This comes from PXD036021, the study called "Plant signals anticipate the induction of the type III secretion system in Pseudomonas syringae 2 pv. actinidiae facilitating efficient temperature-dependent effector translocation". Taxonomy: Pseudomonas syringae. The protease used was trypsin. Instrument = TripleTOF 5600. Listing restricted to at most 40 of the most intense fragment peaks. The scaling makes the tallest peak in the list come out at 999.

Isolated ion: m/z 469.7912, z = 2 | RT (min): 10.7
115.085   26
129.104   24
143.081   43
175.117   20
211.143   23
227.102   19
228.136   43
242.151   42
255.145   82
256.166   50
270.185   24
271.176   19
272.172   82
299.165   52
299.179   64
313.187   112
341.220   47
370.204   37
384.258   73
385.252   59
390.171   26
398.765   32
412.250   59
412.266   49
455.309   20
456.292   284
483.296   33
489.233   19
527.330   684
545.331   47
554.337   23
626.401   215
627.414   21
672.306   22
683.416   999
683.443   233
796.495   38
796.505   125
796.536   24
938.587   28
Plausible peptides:
* AAIGVAALPR | 99%
PTMs: none
Chemical formula: C42H75N13O11
Calculated monoisotopic mass: 937.5709 Da
Mass error: -3.2 ppm
Bonds covered: 8 of 9
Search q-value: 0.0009
Marked peaks: [(115.09, "a2"), (143.08, "b2"), (175.12, "y1"), (211.14, "int. LP"), (228.14, "int. GVA"), (242.15, "int. AIG"), (255.15, "y2-NH3"), (256.17, "b3"), (272.17, "y2"), (313.19, "b4"), (341.22, "int. AIGV"), (384.26, "a5"), (385.25, "y3"), (412.25, "b5"), (456.29, "y4"), (483.30, "b6"), (527.33, "y5"), (554.34, "b7"), (626.40, "y6"), (683.42, "y7"), (796.51, "y8")]